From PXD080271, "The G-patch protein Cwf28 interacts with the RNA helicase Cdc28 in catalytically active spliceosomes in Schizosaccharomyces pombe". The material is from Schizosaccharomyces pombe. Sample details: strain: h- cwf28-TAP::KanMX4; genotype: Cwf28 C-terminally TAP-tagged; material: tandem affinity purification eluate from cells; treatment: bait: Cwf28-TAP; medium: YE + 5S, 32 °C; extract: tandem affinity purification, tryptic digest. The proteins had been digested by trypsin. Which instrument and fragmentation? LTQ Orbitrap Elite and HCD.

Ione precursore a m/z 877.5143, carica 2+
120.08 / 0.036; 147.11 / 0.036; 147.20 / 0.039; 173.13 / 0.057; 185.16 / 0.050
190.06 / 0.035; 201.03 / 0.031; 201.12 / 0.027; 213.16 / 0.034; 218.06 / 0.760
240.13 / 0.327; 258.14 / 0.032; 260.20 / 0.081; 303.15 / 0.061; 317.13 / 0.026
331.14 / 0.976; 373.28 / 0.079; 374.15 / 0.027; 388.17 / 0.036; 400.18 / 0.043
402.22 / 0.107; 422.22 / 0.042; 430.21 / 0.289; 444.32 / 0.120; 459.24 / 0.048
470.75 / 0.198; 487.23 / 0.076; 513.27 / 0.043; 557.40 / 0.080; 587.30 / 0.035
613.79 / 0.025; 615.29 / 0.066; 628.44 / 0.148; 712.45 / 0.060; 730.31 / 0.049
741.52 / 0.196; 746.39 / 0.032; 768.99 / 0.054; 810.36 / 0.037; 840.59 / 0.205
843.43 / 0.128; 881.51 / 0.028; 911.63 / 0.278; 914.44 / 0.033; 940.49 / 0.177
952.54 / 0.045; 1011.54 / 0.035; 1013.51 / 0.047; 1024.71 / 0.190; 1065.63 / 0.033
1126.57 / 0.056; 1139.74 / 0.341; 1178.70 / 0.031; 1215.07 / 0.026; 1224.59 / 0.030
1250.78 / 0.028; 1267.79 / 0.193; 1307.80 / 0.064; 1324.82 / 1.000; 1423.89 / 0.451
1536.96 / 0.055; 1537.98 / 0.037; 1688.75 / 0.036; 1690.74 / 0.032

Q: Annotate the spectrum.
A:
  147.11 y1+
  185.16 int(IV-CO)
  190.06 a2+
  213.16 int(IV)
  218.06 b2+
  260.20 y2+
  303.15 a3+
  331.14 b3+
  373.28 y3+
  400.18 int(VGQD)
  402.22 a4+
  430.21 b4+
  444.32 y4+
  459.24 a5+
  487.23 b5+
  557.40 y5+
  587.30 a6+
  615.29 b6+
  628.44 y6+
  712.45 y14++
  730.31 b7+
  741.52 y7+
  768.99 y15++
  840.59 y8+
  911.63 y9+
  914.44 b9+
  1013.51 b10+
  1024.71 y10+
  1139.74 y11+
  1250.78 y12-NH3+
  1267.79 y12+
  1307.80 y13-NH3+
  1324.82 y13+
  1423.89 y14+
  1536.96 y15+

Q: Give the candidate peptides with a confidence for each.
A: GC(+57.02)IVGQDLAVLALAIIK (high, 99%)

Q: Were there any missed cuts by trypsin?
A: No missed sites.

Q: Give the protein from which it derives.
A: Small ribosomal subunit protein eS6A (rps601, P05752), residues 99 to 115.

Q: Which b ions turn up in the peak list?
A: b2, b3, b4, b5, b6, b7, b9 and b10.